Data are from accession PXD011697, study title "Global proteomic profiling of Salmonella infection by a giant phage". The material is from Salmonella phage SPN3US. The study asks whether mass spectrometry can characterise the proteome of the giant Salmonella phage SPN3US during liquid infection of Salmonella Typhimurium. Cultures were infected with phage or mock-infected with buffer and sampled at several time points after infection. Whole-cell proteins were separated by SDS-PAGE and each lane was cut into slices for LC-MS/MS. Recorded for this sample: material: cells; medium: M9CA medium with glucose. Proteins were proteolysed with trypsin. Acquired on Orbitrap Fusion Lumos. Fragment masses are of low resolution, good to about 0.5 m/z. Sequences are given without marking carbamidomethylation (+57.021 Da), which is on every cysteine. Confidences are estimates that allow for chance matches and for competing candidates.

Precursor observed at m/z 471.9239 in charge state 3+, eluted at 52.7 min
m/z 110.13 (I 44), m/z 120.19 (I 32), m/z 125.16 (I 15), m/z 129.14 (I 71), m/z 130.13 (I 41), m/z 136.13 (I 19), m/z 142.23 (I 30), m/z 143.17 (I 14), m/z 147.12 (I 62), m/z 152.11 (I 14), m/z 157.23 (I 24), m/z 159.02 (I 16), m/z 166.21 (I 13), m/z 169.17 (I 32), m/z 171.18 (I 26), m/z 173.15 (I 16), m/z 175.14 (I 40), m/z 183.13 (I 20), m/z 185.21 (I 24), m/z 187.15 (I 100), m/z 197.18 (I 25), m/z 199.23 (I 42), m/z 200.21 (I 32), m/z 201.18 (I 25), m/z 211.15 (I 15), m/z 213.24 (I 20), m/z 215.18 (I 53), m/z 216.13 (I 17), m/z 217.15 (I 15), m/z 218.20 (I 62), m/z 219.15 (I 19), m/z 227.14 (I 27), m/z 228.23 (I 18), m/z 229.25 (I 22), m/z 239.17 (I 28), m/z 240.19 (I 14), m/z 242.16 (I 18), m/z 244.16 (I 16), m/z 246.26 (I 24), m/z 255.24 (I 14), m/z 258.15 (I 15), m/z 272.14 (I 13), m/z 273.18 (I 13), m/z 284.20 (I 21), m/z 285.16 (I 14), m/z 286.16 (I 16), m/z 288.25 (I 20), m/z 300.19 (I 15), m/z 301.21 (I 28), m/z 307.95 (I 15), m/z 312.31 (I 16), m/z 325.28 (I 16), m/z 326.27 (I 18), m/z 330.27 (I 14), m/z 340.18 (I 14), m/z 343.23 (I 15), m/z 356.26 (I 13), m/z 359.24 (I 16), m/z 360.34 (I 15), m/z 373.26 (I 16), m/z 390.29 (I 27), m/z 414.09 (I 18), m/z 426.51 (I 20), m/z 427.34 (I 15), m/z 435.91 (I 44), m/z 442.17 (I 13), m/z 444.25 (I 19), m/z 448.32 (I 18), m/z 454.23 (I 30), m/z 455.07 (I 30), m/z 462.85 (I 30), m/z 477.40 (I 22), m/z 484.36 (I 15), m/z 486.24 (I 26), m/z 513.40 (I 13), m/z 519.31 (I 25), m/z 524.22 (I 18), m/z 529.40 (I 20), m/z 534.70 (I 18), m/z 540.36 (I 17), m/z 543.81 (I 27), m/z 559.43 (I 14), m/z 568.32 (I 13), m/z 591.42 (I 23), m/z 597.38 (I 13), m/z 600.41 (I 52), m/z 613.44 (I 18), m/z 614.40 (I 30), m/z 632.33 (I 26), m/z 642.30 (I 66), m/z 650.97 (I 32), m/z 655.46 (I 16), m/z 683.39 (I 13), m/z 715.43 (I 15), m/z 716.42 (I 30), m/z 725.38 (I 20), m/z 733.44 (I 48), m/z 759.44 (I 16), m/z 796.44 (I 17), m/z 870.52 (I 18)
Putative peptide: LTLDTHTLATEAK, 99%
PTMs: none | Molecular formula: C61H104N16O22 | Calculated mass: 1412.7511 Da | Precursor error: -0.9 ppm | Intensity explained: 30% | Bond coverage: 10 of 12 | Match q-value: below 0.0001
Labelled peaks: 110.13 immonium H, 129.14 y1-H2O, 147.12 y1, 187.15 a2, 197.18 b2-H2O, 215.18 b2, 218.20 y2, 435.91 y8^2, 448.32 y4 or b8^2, 486.24 y9^2, 519.31 y5, 543.81 y10^2, 600.41 y11^2, 632.33 y6, 650.97 y12^2, 733.44 y7, 870.52 y8